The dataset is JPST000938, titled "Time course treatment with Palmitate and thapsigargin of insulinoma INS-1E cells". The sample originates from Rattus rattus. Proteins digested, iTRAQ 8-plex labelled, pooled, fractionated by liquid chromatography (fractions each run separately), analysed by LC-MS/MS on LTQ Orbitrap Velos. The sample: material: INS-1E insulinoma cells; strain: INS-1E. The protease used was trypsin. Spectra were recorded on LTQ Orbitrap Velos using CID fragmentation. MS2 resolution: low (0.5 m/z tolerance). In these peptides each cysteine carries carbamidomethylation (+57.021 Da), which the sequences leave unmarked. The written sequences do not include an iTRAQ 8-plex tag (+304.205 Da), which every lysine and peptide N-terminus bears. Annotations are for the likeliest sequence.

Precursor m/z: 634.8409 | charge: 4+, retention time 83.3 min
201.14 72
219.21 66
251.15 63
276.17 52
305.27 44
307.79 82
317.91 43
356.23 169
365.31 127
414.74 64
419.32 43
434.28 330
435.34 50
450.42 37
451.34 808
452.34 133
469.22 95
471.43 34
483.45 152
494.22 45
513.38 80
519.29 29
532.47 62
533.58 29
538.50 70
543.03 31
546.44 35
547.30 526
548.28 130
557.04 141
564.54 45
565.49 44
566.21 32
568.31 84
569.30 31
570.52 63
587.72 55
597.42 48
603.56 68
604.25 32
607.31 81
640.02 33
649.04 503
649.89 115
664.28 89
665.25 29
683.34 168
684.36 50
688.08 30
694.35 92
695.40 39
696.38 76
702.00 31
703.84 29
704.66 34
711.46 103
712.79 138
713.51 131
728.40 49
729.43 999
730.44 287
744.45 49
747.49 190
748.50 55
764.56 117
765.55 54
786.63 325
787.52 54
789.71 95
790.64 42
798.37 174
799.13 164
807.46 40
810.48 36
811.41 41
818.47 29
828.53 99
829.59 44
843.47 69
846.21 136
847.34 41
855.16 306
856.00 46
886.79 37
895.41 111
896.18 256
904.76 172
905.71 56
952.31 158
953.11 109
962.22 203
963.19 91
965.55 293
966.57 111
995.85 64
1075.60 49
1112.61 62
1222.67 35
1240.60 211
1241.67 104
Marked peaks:
ion	m/z
y2 2+	307.79
y3 2+	365.31
b1	434.28
b1 isotope	435.34
y1	451.34
y1 isotope	452.34
b5 2+	483.45
b2	547.30
b2 isotope	548.28
y2-NH3	597.42
y8 2+	649.04
y3-H2O	711.46
y9 2+	712.79
y3	729.43
y3 isotope	730.44
b4	747.49
b4 isotope	748.50
y10 2+	786.63
b10 2+	798.37
y4-H2O	810.48
y4	828.53
y4 isotope	829.59
b11 2+	855.16
y11 2+ or b12-H2O 2+	895.41
b12 2+	904.76
y12 2+	952.31
b13 2+	962.22
b5	965.55
b5 isotope	966.57
b6	1112.61
b7-H2O	1222.67
b7	1240.60
b7 isotope	1241.67
Candidate sequences: {"EISLW[Dioxidation]FQPEELVDYK": "fairly confident"}
PTMs: dioxidation on W5
Molecular formula: C104[13C]14H178N24[15N]2O35
Theoretical neutral mass: 2535.3358 Da
Intensity explained: 61%
Bond coverage: 12 of 14
Protein match: Nucleoside diphosphate kinase A (Nme1, Q05982)
Position in protein: 129-143
Neutral mass: 2535.334 Da
Order not shown by the fragments: P8-E10